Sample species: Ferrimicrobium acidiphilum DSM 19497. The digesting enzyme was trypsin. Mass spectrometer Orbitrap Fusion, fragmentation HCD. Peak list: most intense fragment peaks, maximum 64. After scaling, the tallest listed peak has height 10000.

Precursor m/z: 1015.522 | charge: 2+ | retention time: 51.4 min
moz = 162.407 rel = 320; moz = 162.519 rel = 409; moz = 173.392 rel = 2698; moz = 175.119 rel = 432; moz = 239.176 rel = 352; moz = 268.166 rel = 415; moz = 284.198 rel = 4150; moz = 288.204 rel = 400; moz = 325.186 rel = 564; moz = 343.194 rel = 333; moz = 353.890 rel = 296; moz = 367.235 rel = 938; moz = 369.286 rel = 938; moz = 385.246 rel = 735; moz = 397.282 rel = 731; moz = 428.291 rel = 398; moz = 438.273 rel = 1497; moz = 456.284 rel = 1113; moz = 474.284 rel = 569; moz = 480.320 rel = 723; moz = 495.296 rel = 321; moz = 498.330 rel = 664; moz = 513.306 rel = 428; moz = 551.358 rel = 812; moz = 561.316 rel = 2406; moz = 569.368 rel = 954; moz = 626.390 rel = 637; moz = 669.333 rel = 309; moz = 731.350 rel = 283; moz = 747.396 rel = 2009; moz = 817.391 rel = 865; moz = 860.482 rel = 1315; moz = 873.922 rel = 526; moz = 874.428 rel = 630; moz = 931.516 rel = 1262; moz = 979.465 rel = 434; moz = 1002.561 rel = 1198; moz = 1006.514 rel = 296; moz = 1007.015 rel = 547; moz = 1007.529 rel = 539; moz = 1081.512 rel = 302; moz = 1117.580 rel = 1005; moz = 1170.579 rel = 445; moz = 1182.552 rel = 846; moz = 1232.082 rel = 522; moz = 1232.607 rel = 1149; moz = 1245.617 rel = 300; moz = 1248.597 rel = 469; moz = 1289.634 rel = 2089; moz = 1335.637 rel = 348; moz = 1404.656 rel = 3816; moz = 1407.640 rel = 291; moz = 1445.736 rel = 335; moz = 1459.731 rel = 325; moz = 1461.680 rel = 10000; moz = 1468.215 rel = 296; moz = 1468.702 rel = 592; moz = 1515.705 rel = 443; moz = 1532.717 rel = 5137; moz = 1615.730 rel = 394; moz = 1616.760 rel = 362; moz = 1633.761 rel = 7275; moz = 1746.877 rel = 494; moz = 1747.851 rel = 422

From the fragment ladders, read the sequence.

The neutral mass calculated from the precursor m/z 1015.522 and charge 2+ is 2029.029 Da.

Series: y; read from: C-terminus; start: water plus a proton (19.018):
y1 175.119: +156.101 = R
y2 288.204: +113.085 = L/I
y3 474.284: +186.080 = W
y4 561.316: +87.032 = S
y5 747.396: +186.080 = W
y6 860.482: +113.086 = L/I
y7 931.516: +71.034 = A
y8 1002.561: +71.045 = A
y9 1117.580: +115.019 = D
y10 1232.607: +115.027 = D
y11 1289.634: +57.027 = G
y12 1404.656: +115.022 = a mass that would fit D
y13 1461.680: +57.024 = G
y14 1532.717: +71.037 = A
y15 1633.761: +101.044 = T
Delta mass, final y ion to intact peptide (MH+): 396.28 = residues not identified by this step

b series, N-terminal end first, starting from the mass of a proton (1.007):
b? 284.198: +283.191 = residues not identified by this step
b? 397.282: +113.084 = L/I
b? 498.330: +101.048 = T
b? 569.368: +71.038 = A
b? 626.390: +57.022 = G
b? 1170.579: +544.189 = residues not identified by this step

Combined: [283.191 Da]LTAG[115.022 Da]GDDAALWSWLR. These steps give only the mass of each gap. L is written for L/I.

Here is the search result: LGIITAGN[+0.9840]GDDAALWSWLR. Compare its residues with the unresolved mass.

LGI accounts for the 283.191 gap (calc. 283.190).
N[+0.9840] accounts for the 115.022 gap (calc. 115.027).
The whole peptide comes to 2029.027 Da, against 2029.029 measured.

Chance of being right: 99%
Fragment assignments: 1461.680 [y13], 1633.761 [y15], 1532.717 [y14], 284.198 [b3], 1404.656 [y12], 561.316 [y4], 1289.634 [y11], 747.396 [y5], 860.482 [y6], 931.516 [y7], 1002.561 [y8], 1232.607 [y10], 1117.580 [y9], 569.368 [b6], 369.286 [a4], 817.391 [y15++], 551.358 [b6-H2O], 385.246 [int. GIIT], 397.282 [b4], 480.320 [b5-H2O], 498.330 [b5], 626.390 [b7], 874.428 [y16++ isotope], 474.284 [y3], 1007.015 [precursor-NH3++], 873.922 [y16++], 1170.579 [b13], 1515.705 [y14-NH3], 175.119 [y1], 288.204 [y2], 1081.512 [b12-H2O], 1006.514 [precursor-H2O++], 731.350 [y13++]